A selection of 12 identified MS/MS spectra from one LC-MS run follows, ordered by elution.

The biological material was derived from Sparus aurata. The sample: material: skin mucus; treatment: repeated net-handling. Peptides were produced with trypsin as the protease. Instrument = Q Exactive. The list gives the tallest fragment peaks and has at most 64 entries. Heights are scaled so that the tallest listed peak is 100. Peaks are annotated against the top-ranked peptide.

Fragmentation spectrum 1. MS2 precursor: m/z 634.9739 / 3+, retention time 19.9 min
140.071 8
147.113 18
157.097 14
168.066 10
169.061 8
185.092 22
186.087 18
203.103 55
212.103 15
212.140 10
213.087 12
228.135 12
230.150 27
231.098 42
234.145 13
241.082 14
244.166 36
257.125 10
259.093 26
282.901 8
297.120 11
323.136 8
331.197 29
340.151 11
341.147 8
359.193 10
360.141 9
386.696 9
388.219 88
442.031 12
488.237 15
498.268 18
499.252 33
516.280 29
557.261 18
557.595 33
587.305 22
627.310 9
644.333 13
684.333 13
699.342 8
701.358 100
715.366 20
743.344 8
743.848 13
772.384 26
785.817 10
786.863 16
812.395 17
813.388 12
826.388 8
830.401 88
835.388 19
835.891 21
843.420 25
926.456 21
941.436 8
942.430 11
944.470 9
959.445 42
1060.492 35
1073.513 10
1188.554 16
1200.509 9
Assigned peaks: 147.11 -> y1 +K, 234.15 -> y2 +S, 331.20 -> y3 +P, 388.22 -> y4 +G, 516.28 -> y5 +Q, 644.33 -> y6 +Q, 701.36 -> y7 +G, 830.40 -> y8 +E, 959.45 -> y9 +E, 1060.49 -> y10 +T, 1188.55 -> y12 +GA, 230.15 -> b2 +TK, 359.19 -> b3 +E, 488.24 -> b4 +E, 587.31 -> b5 +V, 715.37 -> b6 +Q, 772.38 -> b7 +G, 386.70 -> b7^2+, 843.42 -> b8 +A, 944.47 -> b9 +T, 1073.51 -> b10 +E, 786.86 -> b15^2+, 835.39 -> b16^2+ +P, 157.10 -> y3-H2O^2+, 498.27 -> y5-H2O, 499.25 -> y5-NH3, 627.31 -> y6-NH3, 684.33 -> y7-NH3, 812.40 -> y8-H2O, 941.44 -> y9-H2O, 557.26 -> y11-H2O^2+, 699.34 -> y14-H2O^2+, 212.14 -> b2-H2O, 826.39 -> b8-NH3, 926.46 -> b9-H2O, 185.09 -> int(PS), 186.09 -> int(QG), 203.10 -> int(TE-CO), 213.09 -> int(TE-H2O), 228.14 -> int(VQ), 231.10 -> int(TE), 241.08 -> int(EE-H2O), 257.13 -> int(QQ), 259.09 -> int(EE), 360.14 -> int(TEE), 835.89 -> b16^2+ iso1
What it could be:
- TKEEVQGATEEGQQGPSK (high, 99%)
Molecular formula: C77H127N23O33
Neutral mass: 1901.900 Da

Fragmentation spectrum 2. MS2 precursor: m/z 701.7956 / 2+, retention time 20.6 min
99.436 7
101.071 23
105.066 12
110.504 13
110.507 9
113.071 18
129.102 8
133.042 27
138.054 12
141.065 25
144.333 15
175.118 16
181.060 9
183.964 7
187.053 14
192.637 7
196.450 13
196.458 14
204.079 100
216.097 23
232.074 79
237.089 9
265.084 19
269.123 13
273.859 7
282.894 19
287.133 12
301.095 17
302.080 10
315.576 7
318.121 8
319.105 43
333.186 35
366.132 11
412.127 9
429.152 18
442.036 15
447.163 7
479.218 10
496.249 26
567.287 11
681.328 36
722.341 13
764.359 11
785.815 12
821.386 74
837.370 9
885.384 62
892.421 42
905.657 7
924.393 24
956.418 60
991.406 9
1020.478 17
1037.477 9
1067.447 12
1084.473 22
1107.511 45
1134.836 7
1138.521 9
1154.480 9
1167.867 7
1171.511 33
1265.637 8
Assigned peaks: 175.12 -> y1 +R, 333.19 -> y3 +GT, 496.25 -> y4 +Y, 567.29 -> y5 +A, 681.33 -> y6 +N, 885.38 -> y8 +GM(+15.99), 956.42 -> y9 +A, 1084.47 -> y10 +Q, 1171.51 -> y11 +S, 232.07 -> b2 +C(+57.02)A, 319.11 -> b3 +S, 447.16 -> b4 +Q, 479.22 -> y4-NH3, 764.36 -> y7-CH4SO, 821.39 -> y8-CH4SO, 892.42 -> y9-CH4SO, 1020.48 -> y10-CH4SO, 1067.45 -> y10-NH3, 1107.51 -> y11-CH4SO, 1154.48 -> y11-NH3, 301.10 -> b3-H2O, 429.15 -> b4-H2O, 133.04 -> a1, 204.08 -> a2, 216.10 -> int(SQ), 269.12 -> int(ASQ-H2O), 287.13 -> int(ASQ), 101.07 -> Q immonium
What it could be:
- C(+57.02)ASQAGM(+15.99)NAYGTR (high, 99%)
Molecular formula: C54H87N19O21S2
Neutral mass: 1401.577 Da

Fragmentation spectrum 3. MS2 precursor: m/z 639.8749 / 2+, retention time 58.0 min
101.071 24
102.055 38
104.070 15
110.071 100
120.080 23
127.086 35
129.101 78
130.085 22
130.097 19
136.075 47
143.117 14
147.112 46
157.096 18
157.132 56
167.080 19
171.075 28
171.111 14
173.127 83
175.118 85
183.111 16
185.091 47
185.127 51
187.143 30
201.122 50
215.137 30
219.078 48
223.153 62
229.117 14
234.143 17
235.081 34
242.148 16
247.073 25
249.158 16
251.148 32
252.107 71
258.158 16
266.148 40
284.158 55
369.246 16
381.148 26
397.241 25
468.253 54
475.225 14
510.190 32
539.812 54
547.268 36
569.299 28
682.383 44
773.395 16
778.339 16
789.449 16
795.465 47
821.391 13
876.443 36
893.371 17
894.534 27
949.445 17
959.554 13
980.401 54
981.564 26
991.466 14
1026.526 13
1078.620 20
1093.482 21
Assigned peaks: 147.11 -> y1 +K, 234.14 -> y2 +S, 468.25 -> y4 +PH, 569.30 -> y5 +T, 682.38 -> y6 +I, 795.47 -> y7 +I, 894.53 -> y8 +V, 981.56 -> y9 +S, 1078.62 -> y10 +P, 539.81 -> y10^2+, 201.12 -> b2 +SI, 129.10 -> y1-H2O, 130.09 -> y1-NH3, 183.11 -> b2-H2O, 173.13 -> a2, 266.15 -> int(PSV-H2O), 284.16 -> int(PSV), 397.24 -> int(IPSV), 110.07 -> H immonium
What it could be:
- SIPSVIITPHSK (high, 99%)
Molecular formula: C58H99N15O17
Neutral mass: 1277.735 Da

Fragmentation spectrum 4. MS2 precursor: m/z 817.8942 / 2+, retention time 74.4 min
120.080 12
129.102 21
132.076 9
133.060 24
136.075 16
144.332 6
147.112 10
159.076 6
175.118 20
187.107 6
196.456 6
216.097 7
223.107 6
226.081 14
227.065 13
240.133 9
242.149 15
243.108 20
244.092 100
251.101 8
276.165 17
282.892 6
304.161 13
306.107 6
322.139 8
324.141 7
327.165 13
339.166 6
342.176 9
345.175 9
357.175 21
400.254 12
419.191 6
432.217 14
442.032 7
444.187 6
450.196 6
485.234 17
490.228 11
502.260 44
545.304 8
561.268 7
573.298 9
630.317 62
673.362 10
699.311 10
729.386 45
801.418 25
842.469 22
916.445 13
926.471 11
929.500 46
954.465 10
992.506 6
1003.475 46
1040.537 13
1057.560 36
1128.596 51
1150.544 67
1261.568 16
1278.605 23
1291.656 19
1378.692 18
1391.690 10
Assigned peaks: 175.12 -> y1 +R, 304.16 -> y2 +E, 432.22 -> y3 +Q, 545.30 -> y4 +L, 673.36 -> y5 +Q, 801.42 -> y6 +Q, 916.45 -> y7 +D, 1003.48 -> y8 +S, 1150.54 -> y9 +F, 1278.61 -> y10 +Q, 1391.69 -> y11 +L, 244.09 -> b2 +DQ, 357.18 -> b3 +L, 485.23 -> b4 +Q, 1261.57 -> y10-NH3, 226.08 -> b2-H2O, 227.07 -> b2-NH3, 339.17 -> b3-H2O, 216.10 -> a2, 120.08 -> F immonium
What it could be:
- DQLQFSDQQLQER (high, 99%)
Molecular formula: C68H107N21O26
Neutral mass: 1633.774 Da

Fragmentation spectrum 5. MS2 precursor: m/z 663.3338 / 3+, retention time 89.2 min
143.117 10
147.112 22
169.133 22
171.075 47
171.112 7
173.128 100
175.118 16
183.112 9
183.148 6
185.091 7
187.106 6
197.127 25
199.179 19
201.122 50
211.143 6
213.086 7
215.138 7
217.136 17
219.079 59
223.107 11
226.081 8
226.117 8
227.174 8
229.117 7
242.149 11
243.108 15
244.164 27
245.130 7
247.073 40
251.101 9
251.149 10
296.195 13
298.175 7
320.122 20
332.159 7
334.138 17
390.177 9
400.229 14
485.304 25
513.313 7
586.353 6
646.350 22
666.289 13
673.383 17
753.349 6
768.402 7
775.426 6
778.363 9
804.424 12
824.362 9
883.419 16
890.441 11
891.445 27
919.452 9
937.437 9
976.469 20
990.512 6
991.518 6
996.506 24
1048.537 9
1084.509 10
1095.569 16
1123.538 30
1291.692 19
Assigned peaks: 147.11 -> y1 +K, 244.16 -> y2 +P, 768.40 -> y7, 883.42 -> y8 +D, 996.51 -> y9 +L, 1095.57 -> y10 +V, 1291.69 -> y12 +PV, 646.35 -> y12^2+, 247.07 -> b2 +DM, 219.08 -> a2, 296.20 -> int(PVV), 298.18 -> int(TPV)
What it could be:
- DMVSYTPVVLDTNTAHPK (fairly high, 90%)
Molecular formula: C87H138N22O29S
Neutral mass: 1986.980 Da

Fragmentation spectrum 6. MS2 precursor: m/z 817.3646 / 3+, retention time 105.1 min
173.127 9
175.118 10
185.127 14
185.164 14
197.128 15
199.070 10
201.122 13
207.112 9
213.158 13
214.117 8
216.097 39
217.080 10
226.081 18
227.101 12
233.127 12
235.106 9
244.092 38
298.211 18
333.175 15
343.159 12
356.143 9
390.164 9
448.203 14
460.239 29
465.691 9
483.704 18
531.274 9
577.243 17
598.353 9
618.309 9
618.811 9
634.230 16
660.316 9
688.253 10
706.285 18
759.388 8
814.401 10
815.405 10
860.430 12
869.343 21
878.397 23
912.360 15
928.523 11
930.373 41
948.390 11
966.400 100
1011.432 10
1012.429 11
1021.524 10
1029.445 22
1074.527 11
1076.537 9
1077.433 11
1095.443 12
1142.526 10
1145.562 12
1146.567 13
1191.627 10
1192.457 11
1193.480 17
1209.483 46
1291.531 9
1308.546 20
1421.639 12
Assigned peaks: 333.18 -> y3 +GEK, 448.20 -> y4 +D, 577.24 -> y5 +E, 706.29 -> y6 +E, 869.34 -> y7 +Y, 966.40 -> y8 +P, 483.70 -> y8^2+, 1095.44 -> y9 +E, 1209.48 -> y10 +N, 1308.55 -> y11 +V, 1421.64 -> y12 +L, 244.09 -> b2 +NE, 688.25 -> b8, 930.37 -> b10 +IE, 1029.45 -> b11 +V, 1142.53 -> b12 +L, 948.39 -> y8-H2O, 1077.43 -> y9-H2O, 1192.46 -> y10-NH3, 1291.53 -> y11-NH3, 226.08 -> b2-H2O, 912.36 -> b10-H2O, 1011.43 -> b11-H2O, 216.10 -> a2, 185.16 -> int(VL-CO), 213.16 -> int(VL), 214.12 -> int(VN), 227.10 -> int(EP), 343.16 -> int(VNE), 390.16 -> int(EPY), 634.23 -> int(PYEED), 1012.43 -> b11-H2O iso1
What it could be:
- NETGGGDGIEVLVNEPYEEDGEK (fairly high, 85%)
- DQTGGGEGVEVLVNEPYEEDGEK (very low, 15%)
The fragments do not clearly separate these candidates.
Molecular formula: C102H156N26O44
Neutral mass: 2449.072 Da

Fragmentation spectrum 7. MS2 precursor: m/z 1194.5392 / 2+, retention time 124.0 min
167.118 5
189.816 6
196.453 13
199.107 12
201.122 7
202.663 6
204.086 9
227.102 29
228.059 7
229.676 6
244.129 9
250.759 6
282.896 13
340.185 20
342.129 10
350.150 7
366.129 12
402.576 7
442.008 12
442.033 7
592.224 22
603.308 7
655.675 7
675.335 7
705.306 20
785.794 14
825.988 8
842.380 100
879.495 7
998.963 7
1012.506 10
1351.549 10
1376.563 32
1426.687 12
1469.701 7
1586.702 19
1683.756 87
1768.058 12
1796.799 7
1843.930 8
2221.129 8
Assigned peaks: 1376.56 -> y12, 1586.70 -> y14 +PL, 1683.76 -> y15 +P, 842.38 -> y15^2+, 366.13 -> b3 +SYD, 592.22 -> b5 +PE, 705.31 -> b6 +L, 199.11 -> int(PE-CO), 227.10 -> int(PE), 340.19 -> int(PEL), 342.13 -> int(DPE)
What it could be:
- SYDPELPPLPEDIDDDEDSVK (fairly high, 90%)
Molecular formula: C103H154N22O43
Neutral mass: 2387.064 Da

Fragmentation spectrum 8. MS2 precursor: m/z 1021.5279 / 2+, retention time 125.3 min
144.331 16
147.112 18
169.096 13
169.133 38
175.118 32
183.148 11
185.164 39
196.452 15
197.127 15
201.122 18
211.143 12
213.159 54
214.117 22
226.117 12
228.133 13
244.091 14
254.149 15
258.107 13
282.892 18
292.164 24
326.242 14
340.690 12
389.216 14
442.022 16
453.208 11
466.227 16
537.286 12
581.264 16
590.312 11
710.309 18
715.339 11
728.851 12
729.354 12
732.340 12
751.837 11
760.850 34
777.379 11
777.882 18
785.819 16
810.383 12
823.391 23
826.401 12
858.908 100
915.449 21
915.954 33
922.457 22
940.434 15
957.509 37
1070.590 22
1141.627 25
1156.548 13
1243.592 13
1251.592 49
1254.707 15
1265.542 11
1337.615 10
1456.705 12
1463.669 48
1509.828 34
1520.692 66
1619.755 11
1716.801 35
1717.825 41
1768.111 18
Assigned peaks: 175.12 -> y1 +R, 453.21 -> y3 +YD, 581.26 -> y4 +Q, 710.31 -> y5 +E, 823.39 -> y6 +L, 922.46 -> y7 +V, 1251.59 -> y11, 1463.67 -> y13 +PD, 732.34 -> y13^2+, 1520.69 -> y14 +G, 760.85 -> y14^2+, 1619.76 -> y15 +V, 810.38 -> y15^2+, 1716.80 -> y16 +P, 858.91 -> y16^2+, 915.45 -> y17^2+ +L, 213.16 -> b2 +LV, 326.24 -> b3 +L, 751.84 -> y14-H2O^2+, 185.16 -> a2, 169.13 -> int(PV-CO), 183.15 -> int(LP-CO), 197.13 -> int(PV), 211.14 -> int(LP), 228.13 -> int(QV), 254.15 -> int(PVG), 258.11 -> int(EQ), 466.23 -> int(PVGPD), 915.95 -> y17^2+ iso1
What it could be:
- LVLPVGPDGGSQVLEQYDR (high, 99%)
Molecular formula: C90H144N24O30
Neutral mass: 2041.041 Da

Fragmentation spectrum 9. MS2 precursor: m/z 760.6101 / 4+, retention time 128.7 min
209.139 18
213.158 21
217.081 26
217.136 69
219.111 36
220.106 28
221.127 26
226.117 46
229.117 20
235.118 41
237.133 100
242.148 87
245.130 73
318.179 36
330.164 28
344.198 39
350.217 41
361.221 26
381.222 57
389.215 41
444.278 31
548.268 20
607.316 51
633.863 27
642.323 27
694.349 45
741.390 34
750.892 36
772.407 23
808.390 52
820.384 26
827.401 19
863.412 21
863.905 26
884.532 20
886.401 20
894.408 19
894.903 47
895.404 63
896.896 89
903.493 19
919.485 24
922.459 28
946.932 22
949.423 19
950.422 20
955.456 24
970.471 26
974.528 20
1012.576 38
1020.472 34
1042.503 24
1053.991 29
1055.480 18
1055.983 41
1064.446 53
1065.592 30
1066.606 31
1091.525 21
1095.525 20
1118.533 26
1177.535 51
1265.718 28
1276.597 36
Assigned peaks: 381.22 -> y3 +PHK, 607.32 -> y5 +PE, 694.35 -> y6 +S, 808.39 -> y7 +N, 955.46 -> y8 +F, 237.13 -> b2 +VH, 350.22 -> b3 +I, 642.32 -> b5 +YE, 741.39 -> b6 +V, 827.40 -> b14^2+, 946.93 -> b16-H2O^2+, 209.14 -> a2, 330.16 -> int(VTE)
What it could be:
- VHIYEVVTEAPHFMPC(+57.02)SSFNSPEPHK (fairly high, 90%)
Molecular formula: C137H199N35O40S2
Neutral mass: 3038.411 Da

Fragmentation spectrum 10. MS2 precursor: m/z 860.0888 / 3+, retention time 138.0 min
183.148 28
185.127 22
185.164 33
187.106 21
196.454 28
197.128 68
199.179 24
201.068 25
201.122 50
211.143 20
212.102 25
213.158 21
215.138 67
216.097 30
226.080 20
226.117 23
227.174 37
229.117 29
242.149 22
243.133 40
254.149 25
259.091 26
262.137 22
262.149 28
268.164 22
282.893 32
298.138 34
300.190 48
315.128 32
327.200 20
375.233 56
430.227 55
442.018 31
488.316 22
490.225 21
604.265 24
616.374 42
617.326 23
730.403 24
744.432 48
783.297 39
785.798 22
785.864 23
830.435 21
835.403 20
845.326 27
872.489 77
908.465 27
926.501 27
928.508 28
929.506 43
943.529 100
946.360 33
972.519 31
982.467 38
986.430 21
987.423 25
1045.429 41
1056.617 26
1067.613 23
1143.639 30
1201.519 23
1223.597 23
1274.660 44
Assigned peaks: 262.15 -> y2 +SR, 375.23 -> y3 +L, 488.32 -> y4 +L, 616.37 -> y5 +Q, 744.43 -> y6 +Q, 872.49 -> y7 +Q, 943.53 -> y8 +A, 1056.62 -> y9 +L, 1143.64 -> y10 +S, 926.50 -> y8-NH3
What it could be:
- AKEEITNMEEEMSLAQQQLLSR (fairly high, 90%)
Molecular formula: C106H180N30O40S2
Neutral mass: 2577.245 Da

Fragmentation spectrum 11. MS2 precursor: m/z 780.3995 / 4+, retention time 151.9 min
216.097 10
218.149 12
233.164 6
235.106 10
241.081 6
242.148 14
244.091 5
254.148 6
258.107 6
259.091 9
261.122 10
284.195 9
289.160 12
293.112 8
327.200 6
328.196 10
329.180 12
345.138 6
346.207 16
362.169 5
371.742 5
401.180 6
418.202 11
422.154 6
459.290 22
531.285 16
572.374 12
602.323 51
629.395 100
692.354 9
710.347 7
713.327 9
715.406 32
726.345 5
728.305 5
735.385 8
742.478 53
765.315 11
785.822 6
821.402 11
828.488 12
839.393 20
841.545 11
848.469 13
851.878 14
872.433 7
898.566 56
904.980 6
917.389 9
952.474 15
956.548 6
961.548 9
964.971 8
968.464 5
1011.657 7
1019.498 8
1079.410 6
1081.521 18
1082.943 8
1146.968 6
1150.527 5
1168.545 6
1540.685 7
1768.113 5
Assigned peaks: 218.15 -> y2 +AK, 346.21 -> y3 +Q, 459.29 -> y4 +L, 572.37 -> y5 +L, 629.40 -> y6 +G, 742.48 -> y7 +I, 371.74 -> y7^2+, 841.55 -> y8 +V, 898.57 -> y9 +G, 1011.66 -> y10 +L, 261.12 -> b2 +(+42.01)-AF, 362.17 -> b3 +T, 710.35 -> b6 +GKY, 839.39 -> b7 +E, 952.47 -> b8 +L, 1081.52 -> b9 +E, 1168.55 -> b10 +S, 713.33 -> b12^2+ +QE, 851.88 -> b14^2+ +NY, 328.20 -> y3-H2O, 329.18 -> y3-NH3, 401.18 -> b4-H2O, 1150.53 -> b10-H2O, 216.10 -> int(SQ), 241.08 -> int(EE-H2O), 242.15 -> int(LQ), 244.09 -> int(EN), 258.11 -> int(QE), 259.09 -> int(EE), 284.20 -> int(IGL), 293.11 -> int(YE), 327.20 -> int(GVIG), 345.14 -> int(ESQ), 422.15 -> int(YEE)
What it could be:
- (+42.01)-AFTGKYELESQENYEEFLGVIGLLQAK (high, 99%)
Molecular formula: C143H216N32O46
Neutral mass: 3117.569 Da

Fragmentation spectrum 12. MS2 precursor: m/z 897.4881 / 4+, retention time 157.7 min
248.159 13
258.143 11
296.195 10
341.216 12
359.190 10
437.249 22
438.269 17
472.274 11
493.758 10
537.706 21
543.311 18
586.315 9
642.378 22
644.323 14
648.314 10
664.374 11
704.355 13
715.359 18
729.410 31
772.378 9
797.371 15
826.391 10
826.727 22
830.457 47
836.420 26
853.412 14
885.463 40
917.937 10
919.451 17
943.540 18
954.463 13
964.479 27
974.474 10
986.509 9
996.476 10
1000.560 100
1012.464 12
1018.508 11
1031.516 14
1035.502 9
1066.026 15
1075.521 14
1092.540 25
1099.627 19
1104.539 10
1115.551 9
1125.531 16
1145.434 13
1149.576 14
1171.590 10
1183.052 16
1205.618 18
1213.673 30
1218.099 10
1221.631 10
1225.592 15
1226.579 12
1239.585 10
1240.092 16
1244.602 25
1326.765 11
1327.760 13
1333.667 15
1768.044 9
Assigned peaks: 472.27 -> y4, 543.31 -> y5 +A, 642.38 -> y6 +V, 729.41 -> y7 +S, 830.46 -> y8 +T, 943.54 -> y9 +L, 1000.56 -> y10 +G, 1099.63 -> y11 +V, 1213.67 -> y12 +N, 1326.77 -> y13 +I, 586.32 -> b6, 715.36 -> b7 +E, 772.38 -> b8 +G, 885.46 -> b9 +I, 986.51 -> b10 +T, 493.76 -> b10^2+, 1115.55 -> b11 +E, 1244.60 -> b12 +E, 853.41 -> b16^2+, 917.94 -> b17^2+ +E, 974.47 -> b18^2+ +L, 1226.58 -> b12-H2O, 1066.03 -> b20-NH3^2+, 258.14 -> int(SVA), 341.22 -> int(LIN), 359.19 -> int(GLTS), 1327.76 -> y13 iso1
What it could be:
- TGEGKIEGITEEFSNLELLSLINVGLTSVADIPK (fairly high, 90%)
Molecular formula: C159H264N38O55
Neutral mass: 3585.923 Da